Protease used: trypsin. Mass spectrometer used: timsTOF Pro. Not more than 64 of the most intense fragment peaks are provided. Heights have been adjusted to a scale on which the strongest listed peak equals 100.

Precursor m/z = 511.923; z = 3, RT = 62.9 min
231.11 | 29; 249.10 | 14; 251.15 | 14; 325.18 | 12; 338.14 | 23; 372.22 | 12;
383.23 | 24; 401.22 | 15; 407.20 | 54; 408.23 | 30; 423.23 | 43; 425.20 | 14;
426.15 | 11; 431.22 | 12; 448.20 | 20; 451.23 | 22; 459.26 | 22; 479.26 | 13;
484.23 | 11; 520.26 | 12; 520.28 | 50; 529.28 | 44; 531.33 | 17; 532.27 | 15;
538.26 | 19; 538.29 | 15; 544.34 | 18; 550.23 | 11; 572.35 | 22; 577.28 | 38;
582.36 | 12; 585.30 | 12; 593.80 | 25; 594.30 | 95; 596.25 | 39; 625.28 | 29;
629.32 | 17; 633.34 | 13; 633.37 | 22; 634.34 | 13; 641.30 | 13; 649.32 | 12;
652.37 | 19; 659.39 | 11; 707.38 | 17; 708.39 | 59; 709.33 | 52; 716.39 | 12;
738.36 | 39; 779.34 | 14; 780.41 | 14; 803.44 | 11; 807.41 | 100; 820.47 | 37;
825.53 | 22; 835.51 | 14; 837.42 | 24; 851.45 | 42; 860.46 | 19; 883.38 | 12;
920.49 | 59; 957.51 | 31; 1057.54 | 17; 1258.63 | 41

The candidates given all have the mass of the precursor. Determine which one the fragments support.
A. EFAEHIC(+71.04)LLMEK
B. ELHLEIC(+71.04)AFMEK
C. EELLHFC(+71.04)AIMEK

Best fit: A
Matched ions (b and y): 9 for A, 1 for B and 2 for C.

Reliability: 0.99
Marked peaks: y6 at 807.41; y7 at 920.49; y3 at 407.20; b6-H2O at 709.33; y4 at 520.28; y8++ at 529.28; b5-H2O at 596.25; y9++ at 593.80; int. AEH at 338.14; int. AEHI at 451.23; y5 at 633.37; y10++ at 629.32; y8 at 1057.54; int. IC(+71.04)L at 401.22; b7-H2O at 883.38